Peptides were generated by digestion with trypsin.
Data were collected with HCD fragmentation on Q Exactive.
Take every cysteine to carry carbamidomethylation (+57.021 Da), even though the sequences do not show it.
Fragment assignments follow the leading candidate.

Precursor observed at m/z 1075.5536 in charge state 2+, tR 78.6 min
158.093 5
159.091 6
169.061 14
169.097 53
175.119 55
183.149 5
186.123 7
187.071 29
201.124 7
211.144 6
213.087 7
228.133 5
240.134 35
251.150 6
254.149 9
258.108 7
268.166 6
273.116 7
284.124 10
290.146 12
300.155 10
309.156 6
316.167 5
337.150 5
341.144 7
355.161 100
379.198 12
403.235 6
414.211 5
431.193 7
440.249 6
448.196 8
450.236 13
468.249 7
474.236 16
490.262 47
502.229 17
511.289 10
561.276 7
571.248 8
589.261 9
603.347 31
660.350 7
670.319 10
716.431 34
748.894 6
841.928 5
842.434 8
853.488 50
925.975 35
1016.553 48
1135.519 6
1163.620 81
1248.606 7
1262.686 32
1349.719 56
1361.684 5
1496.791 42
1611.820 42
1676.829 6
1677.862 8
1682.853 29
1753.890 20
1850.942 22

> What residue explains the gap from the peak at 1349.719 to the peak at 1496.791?
The difference is 147.072, which corresponds to phenylalanine (F), residue mass 147.068.

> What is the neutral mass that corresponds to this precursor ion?
M = (m/z − 1.00728) × 2 = 2149.093 Da.

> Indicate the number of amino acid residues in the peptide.
A total of 19 residues.

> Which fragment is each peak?
158.093 → y1-NH3
169.061 → b2-H2O
169.097 → int(PA)
175.119 → y1
183.149 → int(LP-CO)
187.071 → b2
201.124 → int(IS)
211.144 → int(LP)
240.134 → int(PAA)
251.150 → int(HL)
258.108 → int(AAD)
268.166 → int(GLP)
273.116 → y2-NH3
290.146 → y2
300.155 → b3
355.161 → int(PAAD)
379.198 → b4-H2O
414.211 → int(YHL)
440.249 → a5
448.196 → int(FYH)
450.236 → b5-H2O
468.249 → b5
490.262 → y4
502.229 → int(PAADF)
589.261 → int(PAADFS)
603.347 → y5
716.431 → y6
748.894 → y12++
841.928 → y14++
842.434 → y14++ 13C
853.488 → y7
925.975 → y16++
1016.553 → y8
1163.620 → y9
1262.686 → y10
1349.719 → y11
1496.791 → y12
1611.820 → y13
1682.853 → y14
1753.890 → y15
1850.942 → y16

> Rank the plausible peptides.
1. EGLPAADFSVFYHLISIDR	99%

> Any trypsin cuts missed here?
There are none.

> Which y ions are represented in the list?
y1, y2, y4, y5, y6, y7, y8, y9, y10, y11, y12, y13, y14, y15 and y16.

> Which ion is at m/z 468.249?
m/z 468.249: b5, the first 5 residues (EGLPA), charge 1+.

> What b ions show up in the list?
b2, b3 and b5.